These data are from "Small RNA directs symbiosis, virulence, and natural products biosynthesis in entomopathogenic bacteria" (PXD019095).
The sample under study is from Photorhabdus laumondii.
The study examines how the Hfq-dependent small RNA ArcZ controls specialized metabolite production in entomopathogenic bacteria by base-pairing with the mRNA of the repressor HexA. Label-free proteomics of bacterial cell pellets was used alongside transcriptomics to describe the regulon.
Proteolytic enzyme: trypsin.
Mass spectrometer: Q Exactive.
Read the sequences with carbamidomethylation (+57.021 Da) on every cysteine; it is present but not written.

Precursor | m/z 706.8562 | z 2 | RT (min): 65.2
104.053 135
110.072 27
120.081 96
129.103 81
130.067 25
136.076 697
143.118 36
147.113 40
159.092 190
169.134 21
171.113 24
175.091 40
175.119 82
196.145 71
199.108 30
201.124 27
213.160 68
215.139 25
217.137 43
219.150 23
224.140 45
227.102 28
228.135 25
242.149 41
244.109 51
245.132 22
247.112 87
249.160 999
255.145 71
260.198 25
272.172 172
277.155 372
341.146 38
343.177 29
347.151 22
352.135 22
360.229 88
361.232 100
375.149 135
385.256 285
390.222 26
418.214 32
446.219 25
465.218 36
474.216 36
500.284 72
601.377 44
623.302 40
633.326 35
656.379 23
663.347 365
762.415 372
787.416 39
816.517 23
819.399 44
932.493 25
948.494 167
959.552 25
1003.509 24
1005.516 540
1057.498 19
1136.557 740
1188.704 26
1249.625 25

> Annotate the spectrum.
175.12: y1+ +R
272.17: y2+ +P
385.26: y3+ +I
500.28: y4+ +D
663.35: y5+ +Y
762.42: y6+ +V
948.49: y7+ +W
1005.52: y8+ +G
1136.56: y9+ +M
277.16: b2+ +YI
465.22: b4+ +MG
255.15: y2-NH3+
249.16: a2+
217.14: int. IM-CO
244.11: int. GW
245.13: int. IM
343.18: int. GWV
375.15: int. MGW
474.22: int. MGWV
104.05: imm. M
136.08: imm. Y
159.09: imm. W

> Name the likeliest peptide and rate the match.
YIMGWVYDIPR, secure

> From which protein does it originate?
Inositol monophosphatase family protein (GPY51_03200, A0A6L9JIF3), residues 120 to 130.